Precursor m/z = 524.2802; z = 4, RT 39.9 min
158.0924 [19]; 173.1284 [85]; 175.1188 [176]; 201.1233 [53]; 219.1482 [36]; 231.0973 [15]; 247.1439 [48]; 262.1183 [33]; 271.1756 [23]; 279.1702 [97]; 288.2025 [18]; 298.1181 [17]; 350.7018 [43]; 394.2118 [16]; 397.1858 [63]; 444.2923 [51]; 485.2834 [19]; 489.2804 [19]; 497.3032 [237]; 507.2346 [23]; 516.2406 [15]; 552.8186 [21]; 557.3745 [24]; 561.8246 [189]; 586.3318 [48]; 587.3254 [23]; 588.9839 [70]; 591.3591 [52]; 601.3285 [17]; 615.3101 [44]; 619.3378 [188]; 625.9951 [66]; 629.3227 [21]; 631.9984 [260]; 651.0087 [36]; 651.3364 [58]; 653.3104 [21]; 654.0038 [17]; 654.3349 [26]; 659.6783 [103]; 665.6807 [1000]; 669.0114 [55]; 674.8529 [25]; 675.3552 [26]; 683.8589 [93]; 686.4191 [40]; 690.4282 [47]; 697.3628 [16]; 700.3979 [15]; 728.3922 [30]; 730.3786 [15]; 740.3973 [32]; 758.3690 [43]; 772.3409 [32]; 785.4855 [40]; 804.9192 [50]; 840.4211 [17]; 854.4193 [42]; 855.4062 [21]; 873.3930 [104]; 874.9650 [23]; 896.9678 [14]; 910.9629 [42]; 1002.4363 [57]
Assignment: VTERELEDEFRVFGVIR, probability 0.99
Molecular formula: C93H148N26O29
Calculated mass: 2093.0906 Da
Intensity explained: 69%
Precursor neutral mass: 2093.092 Da
Assigned peaks: y1+ (175.1188), y2+ (288.2025), y4+ (444.2923), y5+ (591.3591), y6+ (690.4282), y8++ (497.3032), y9++ (561.8246), y10++ (619.3378), y11++ (683.8589), y12++ (740.3973), y13++ (804.9192), y14+++ (588.9839), y15+++ (631.9984), y16+++ (665.6807), b2+ (201.1233), b5+ (615.3101), b6+ (728.3922), b14++ (854.4193), y1-NH3+ (158.0924), y2-NH3+ (271.1756), y9-H2O++ (552.8186), y11-H2O++ (674.8529), a2+ (173.1284), a6+ (700.3979), internal VF-CO (219.1482), internal TE (231.0973), internal VF (247.1439), internal TERE (516.2406), y11-H2O++ M+1 (675.3552)

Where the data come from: Source species: Nicotiana benthamiana. Digest: trypsin. The instrument was Q Exactive, and the fragmentation method was HCD.